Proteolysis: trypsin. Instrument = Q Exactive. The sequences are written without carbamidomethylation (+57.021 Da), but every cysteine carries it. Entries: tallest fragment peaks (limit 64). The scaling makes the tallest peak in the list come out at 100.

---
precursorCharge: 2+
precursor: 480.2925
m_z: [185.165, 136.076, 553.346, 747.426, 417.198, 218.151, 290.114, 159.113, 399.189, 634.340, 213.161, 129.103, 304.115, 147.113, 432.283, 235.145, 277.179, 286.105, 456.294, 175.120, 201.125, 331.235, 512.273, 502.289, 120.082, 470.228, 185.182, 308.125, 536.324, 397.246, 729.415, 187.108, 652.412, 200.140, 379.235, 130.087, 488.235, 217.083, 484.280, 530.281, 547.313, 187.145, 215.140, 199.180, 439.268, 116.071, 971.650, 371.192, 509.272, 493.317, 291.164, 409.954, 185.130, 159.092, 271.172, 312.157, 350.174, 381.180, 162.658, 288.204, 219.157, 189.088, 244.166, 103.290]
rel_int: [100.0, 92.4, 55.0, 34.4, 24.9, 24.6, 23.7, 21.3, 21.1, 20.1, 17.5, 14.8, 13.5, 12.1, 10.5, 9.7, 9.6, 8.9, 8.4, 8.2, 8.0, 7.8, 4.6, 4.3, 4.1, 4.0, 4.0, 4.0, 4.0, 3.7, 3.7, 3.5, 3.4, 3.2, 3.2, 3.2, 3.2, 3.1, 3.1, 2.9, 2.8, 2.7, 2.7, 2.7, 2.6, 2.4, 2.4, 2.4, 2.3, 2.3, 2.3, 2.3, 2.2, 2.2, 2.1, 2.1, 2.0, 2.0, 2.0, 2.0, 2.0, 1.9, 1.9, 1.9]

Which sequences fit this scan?
VILSDTIAK (99%)

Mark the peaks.
185.165 is a2; 747.426 is y7; 417.198 is int(LSDT); 218.151 is y2; 634.340 is y6; 213.161 is b2; 129.103 is y1-H2O; 304.115 is int(SDT); 147.113 is y1; 432.283 is y4; 286.105 is int(SDT-H2O); 201.125 is y2-NH3; 331.235 is y3; 729.415 is y7-H2O; 200.140 is y2-H2O; 130.087 is y1-NH3; 530.281 is y5-NH3; 547.313 is y5; 219.157 is y2+i

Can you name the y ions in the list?
y1, y2, y3, y4, y5, y6 and y7.

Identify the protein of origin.
Methylenetetrahydrofolate dehydrogenase [NAD(+)] (NCU00963, V5IRP0), residues 12 to 20.

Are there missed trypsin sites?
Zero.